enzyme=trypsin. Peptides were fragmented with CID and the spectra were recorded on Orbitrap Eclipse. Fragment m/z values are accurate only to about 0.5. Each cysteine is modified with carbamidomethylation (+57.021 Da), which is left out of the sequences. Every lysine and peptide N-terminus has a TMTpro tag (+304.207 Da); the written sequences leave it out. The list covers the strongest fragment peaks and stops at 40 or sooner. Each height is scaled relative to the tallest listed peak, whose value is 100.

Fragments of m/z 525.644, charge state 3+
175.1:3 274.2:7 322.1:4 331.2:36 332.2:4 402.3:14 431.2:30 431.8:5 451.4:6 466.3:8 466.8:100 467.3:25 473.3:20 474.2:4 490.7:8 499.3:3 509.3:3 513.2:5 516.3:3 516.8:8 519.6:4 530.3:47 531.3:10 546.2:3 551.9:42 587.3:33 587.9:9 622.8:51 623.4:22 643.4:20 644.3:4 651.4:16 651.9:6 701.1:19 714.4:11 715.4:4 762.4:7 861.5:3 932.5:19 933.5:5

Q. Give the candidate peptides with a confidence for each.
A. AGLTDVAIGAAGVR
Confidence in the match: 0.99

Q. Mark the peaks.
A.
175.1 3 y1
274.2 7 y2
322.1 4 y7^2
331.2 36 y3
332.2 4 n/a
402.3 14 y4
431.2 30 b6^2
431.8 5 n/a
451.4 6 n/a
466.3 8 n/a
466.8 100 b7^2
467.3 25 n/a
473.3 20 y5
474.2 4 y5 isotope
490.7 8 n/a
499.3 3 n/a
509.3 3 n/a
513.2 5 y6-17
516.3 3 n/a
516.8 8 n/a
519.6 4 n/a
530.3 47 y6
531.3 10 y6 isotope
546.2 3 b3
551.9 42 b9^2
587.3 33 b10^2
587.9 9 n/a
622.8 51 b11^2
623.4 22 n/a
643.4 20 y7
644.3 4 y7 isotope
651.4 16 b12^2
651.9 6 n/a
701.1 19 b13^2
714.4 11 y8
715.4 4 y8 isotope
762.4 7 b5
861.5 3 b6
932.5 19 b7
933.5 5 b7 isotope

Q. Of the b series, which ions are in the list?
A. b3, b5, b6, b7, b9, b10, b11, b12 and b13.

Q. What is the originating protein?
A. Bifunctional F420 biosynthesis protein FbiB (fbiB, A0A291Q8U7), residues 144 to 157.

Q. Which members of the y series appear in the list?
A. y1, y2, y3, y4, y5, y6, y7 and y8.